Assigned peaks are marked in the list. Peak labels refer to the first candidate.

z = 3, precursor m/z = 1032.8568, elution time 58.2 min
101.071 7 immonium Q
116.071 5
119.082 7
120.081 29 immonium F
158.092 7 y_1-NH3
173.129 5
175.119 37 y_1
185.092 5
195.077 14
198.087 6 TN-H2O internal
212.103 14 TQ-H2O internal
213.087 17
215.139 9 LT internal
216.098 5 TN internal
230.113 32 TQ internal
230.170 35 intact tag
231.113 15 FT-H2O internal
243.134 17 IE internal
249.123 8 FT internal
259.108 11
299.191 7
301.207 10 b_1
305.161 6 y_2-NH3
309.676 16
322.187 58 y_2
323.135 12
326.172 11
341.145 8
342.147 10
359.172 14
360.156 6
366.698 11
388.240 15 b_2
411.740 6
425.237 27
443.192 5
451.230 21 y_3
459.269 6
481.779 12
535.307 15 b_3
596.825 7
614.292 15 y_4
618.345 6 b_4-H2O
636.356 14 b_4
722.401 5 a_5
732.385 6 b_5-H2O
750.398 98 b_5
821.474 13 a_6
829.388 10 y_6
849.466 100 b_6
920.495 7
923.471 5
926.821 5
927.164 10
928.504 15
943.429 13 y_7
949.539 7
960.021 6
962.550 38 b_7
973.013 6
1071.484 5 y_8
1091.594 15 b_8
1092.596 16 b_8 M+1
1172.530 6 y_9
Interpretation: [TMT6plex]-ASFTNVIETQFTVSGLTQNSQYEFR
Estimated probability: 0.99
Close rivals: nothing close
Calculated mass: 3095.5403 Da | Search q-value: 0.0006 | Residues the ladder does not order: T9-L16, S20-Q21

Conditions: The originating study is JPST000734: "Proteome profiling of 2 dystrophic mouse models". The sample originates from Mus musculus. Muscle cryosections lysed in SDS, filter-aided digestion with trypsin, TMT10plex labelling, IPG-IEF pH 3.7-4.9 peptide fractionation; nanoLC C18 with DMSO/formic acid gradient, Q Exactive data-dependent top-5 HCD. Peptides were generated by digestion with trypsin. For these measurements the instrument was Q Exactive and fragmentation was done by HCD.